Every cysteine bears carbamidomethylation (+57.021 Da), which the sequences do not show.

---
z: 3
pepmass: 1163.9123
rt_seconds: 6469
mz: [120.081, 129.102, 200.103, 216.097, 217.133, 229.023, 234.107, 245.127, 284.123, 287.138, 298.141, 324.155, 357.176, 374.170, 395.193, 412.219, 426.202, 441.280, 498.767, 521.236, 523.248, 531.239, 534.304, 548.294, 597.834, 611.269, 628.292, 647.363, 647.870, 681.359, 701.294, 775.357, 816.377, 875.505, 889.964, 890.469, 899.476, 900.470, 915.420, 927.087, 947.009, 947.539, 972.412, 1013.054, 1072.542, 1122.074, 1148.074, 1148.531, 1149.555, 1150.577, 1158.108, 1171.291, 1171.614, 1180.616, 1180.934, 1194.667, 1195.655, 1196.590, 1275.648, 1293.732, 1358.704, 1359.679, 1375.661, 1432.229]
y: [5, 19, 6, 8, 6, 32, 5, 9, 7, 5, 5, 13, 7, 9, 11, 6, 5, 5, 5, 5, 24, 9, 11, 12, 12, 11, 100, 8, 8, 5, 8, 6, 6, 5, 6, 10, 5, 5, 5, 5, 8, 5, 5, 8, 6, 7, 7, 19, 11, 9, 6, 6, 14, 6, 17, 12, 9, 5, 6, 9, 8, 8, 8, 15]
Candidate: KSAIRDNNPVVVLENELMYGVPFEFPPEAQS (highly likely, 90%)
Modifications: none
Elemental formula: C157H241N39O49S
Monoisotopic mass: 3488.7286 Da
Mass error: -3.9 ppm
Intensity explained: 54%
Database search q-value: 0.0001
Source protein: Pyruvate dehydrogenase E1 component subunit beta, mitochondrial (PDHB, P11177)
Protein positions: 188-218
Observed mass: 3488.715 Da
Assigned peaks: y6 628.292, PPEAQ internal 523.248, y10 1148.531, b21 2+ 1171.614, PPE internal 324.155, b10 2+ 548.294, b11 2+ 597.834, b11 1194.667, y6-NH3 611.269, PPEA internal 395.193, b16 2+ isotope 890.469, ELM internal 374.170, b12 1293.732, y5 531.239, y2-H2O 216.097, b12 2+ isotope 647.870, b12 2+ 647.363, b20 2+ 1122.074, LEN internal 357.176, y7 775.357, b16 2+ 889.964, b9 2+ 498.767, immonium F 120.081, y3-H2O 287.138, b8 899.476, PFEF internal 521.236, y2 234.107, PEA internal 298.141

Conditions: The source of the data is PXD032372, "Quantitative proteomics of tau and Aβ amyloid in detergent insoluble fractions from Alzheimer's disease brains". Organism of origin: Homo sapiens. Sample conditions: material: frontal cortex; clinical group: Alzheimer's disease. The proteins were cleaved with Lys-N. Instrument used: Orbitrap Eclipse. Fragmentation used: HCD.